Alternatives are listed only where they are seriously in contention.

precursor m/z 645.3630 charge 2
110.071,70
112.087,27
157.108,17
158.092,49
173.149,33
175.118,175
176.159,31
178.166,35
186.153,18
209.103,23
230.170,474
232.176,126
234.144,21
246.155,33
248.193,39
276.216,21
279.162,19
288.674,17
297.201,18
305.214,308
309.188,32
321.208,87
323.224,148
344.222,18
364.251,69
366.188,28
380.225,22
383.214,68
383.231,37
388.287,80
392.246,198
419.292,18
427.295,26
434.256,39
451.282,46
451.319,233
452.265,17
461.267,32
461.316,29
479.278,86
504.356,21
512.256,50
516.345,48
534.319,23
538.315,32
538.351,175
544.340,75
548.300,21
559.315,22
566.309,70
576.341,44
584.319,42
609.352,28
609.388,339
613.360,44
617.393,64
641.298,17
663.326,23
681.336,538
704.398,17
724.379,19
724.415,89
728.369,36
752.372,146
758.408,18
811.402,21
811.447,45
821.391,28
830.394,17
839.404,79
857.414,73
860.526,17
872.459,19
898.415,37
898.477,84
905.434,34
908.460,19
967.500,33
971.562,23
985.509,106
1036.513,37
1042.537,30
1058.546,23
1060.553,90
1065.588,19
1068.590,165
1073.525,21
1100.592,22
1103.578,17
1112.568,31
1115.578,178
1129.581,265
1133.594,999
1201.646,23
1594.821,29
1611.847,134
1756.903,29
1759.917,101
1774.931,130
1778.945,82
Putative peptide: [TMTpro]-SSSDASK[TMTpro]
Estimated confidence: secure, 99%
Mods: a TMTpro tag on the N-terminus and a TMTpro tag on K7
Elemental formula: C41[13C]14H94N10[15N]4O20
Calculated monoisotopic mass: 1288.7120 Da
Precursor error: -0.4 ppm
Share of listed intensity explained: 34%
Bonds covered: 6 of 6
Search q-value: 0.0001
From protein: Filamin-B (Flnb, Q80X90)
Taxon: Mus musculus
Precursor neutral mass: 1288.711 Da
Residues whose order the peaks leave open: none
Peak assignments: whole tag 305.214; a1 364.251; b1 392.246; a2 451.282; y1 451.319; b2-H2O 461.267; b2 479.278; a3 538.315; y2 538.351; b3-H2O 548.300; b3 566.309; y3 609.388; b4-H2O 663.326; b4 681.336; a5 724.379; y4 724.415; b5 752.372; y5 811.447; b6-H2O 821.391; b6 839.404; y6 898.477

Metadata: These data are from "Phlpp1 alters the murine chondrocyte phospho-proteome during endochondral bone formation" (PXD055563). Sample origin: Mus musculus. Cell lysis in SDS/TEAB, S-trap trypsin digestion, TMTpro labelling, basic pH fractionation into 12 concatenated fractions; part analysed as total proteome, rest Fe-NTA phosphopeptide enriched; nanoLC C18 120 min gradient, Orbitrap Eclipse DDA. Recorded for this sample: material: chondrocytes; extract: total protein (unenriched); fraction: 12. Proteolytic enzyme: trypsin.